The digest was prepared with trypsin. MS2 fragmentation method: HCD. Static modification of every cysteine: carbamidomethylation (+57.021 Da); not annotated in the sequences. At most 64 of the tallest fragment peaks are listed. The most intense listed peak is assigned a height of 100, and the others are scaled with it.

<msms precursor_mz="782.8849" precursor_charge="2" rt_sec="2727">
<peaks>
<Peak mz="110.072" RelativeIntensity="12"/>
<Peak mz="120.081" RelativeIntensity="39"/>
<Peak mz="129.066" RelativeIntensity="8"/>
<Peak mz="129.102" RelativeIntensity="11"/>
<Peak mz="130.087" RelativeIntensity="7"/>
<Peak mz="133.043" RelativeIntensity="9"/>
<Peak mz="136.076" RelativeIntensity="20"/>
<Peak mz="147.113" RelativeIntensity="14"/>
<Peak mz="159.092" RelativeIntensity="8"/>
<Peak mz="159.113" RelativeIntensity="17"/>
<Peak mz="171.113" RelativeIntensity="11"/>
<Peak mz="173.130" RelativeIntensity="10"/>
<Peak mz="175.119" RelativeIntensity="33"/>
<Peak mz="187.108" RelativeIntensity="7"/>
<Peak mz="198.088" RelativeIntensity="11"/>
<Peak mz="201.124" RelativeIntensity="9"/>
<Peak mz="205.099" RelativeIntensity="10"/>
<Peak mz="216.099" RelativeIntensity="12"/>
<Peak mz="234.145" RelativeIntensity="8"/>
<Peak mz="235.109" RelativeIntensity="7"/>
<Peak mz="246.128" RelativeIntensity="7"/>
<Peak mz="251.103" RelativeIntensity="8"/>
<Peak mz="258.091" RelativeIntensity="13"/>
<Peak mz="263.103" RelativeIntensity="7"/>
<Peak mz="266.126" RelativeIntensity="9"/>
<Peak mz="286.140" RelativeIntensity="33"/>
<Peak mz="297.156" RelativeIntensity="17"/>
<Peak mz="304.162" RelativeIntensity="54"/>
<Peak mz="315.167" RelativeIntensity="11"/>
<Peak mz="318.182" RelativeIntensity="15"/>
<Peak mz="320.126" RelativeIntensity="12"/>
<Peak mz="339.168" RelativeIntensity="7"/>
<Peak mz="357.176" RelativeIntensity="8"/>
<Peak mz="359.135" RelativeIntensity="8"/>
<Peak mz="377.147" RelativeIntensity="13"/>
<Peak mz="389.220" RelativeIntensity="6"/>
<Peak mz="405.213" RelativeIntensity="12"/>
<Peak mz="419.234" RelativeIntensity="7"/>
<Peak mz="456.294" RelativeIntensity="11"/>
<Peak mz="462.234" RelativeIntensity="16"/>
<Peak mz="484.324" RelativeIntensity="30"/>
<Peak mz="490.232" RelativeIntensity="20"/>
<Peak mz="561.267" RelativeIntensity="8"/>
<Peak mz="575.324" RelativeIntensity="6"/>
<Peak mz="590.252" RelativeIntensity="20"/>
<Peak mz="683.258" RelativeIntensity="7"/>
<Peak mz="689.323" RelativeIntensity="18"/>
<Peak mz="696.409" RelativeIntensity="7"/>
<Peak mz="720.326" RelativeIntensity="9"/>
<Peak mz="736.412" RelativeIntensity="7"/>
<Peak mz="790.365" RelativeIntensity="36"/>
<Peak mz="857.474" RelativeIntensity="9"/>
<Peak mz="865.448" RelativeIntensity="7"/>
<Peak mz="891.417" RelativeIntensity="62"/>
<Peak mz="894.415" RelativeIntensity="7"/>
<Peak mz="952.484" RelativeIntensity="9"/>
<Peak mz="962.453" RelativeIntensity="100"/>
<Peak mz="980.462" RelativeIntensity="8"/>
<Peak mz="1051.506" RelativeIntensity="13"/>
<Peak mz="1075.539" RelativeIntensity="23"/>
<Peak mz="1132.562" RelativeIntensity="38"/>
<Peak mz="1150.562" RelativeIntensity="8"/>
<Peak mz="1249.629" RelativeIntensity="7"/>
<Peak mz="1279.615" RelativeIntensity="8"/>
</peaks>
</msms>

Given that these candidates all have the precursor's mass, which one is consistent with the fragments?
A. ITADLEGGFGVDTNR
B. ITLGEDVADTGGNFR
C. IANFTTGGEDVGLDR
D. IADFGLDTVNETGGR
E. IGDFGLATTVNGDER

Candidate E, IGDFGLATTVNGDER. Matched b and y fragment ions: 2 for A, 1 for B, 2 for C, 1 for D and 12 for E.

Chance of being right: 0.99
Ions assigned:
Imm-F	120.081
b2	171.113
int TV-CO	173.130
y1	175.119
int TV	201.124
int FG	205.099
int DF-CO	235.109
int DF	263.103
b3	286.140
int TVN-H2O	297.156
y2	304.162
int TVN	315.167
int FGL	318.182
int GDF	320.126
int GDFG	377.147
int FGLA	389.220
a5	462.234
b5	490.232
y5	590.252
y6	689.323
y7	790.365
y8	891.417
y9	962.453
y10	1075.539
y11	1132.562